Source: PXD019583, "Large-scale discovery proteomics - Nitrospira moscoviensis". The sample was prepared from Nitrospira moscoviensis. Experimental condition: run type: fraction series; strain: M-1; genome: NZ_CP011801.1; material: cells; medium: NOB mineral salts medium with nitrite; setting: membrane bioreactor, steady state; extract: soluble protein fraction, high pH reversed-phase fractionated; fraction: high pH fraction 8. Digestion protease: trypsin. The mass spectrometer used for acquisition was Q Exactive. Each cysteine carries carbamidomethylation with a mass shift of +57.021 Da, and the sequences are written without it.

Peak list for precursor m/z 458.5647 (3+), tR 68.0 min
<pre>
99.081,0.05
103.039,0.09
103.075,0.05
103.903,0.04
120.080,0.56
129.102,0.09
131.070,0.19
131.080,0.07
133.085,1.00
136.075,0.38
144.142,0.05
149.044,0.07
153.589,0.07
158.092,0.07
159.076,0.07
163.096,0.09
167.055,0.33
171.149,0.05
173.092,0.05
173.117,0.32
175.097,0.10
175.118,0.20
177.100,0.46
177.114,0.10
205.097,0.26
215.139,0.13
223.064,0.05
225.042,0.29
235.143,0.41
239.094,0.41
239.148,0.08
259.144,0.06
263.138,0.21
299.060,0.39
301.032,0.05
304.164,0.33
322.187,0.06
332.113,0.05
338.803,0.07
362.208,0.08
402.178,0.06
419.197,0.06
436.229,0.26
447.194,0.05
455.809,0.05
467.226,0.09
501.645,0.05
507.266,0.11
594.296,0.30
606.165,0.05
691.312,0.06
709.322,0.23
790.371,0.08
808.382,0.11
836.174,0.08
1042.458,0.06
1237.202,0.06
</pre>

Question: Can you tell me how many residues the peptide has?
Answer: Length: 12 residues.

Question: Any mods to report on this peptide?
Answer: None.

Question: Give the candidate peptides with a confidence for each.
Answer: GFVYVVDSANFR - 0.99

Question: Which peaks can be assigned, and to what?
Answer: 175.118 [y1], 322.187 [y2], 436.229 [y3], 507.266 [y4], 594.296 [y5], 709.322 [y6], 808.382 [y7], 205.097 [b2], 304.164 [b3], 467.226 [b4], 158.092 [y1-NH3], 419.197 [y3-NH3], 691.312 [y6-H2O], 790.371 [y7-H2O], 177.100 [a2], 362.208 [VYV internal], 120.080 [imm. F], 136.075 [imm. Y]

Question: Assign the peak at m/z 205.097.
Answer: m/z 205.097 is due to b2, that is, the first 2 residues (GF), charge 1+.

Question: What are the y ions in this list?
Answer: y1, y2, y3, y4, y5, y6 and y7.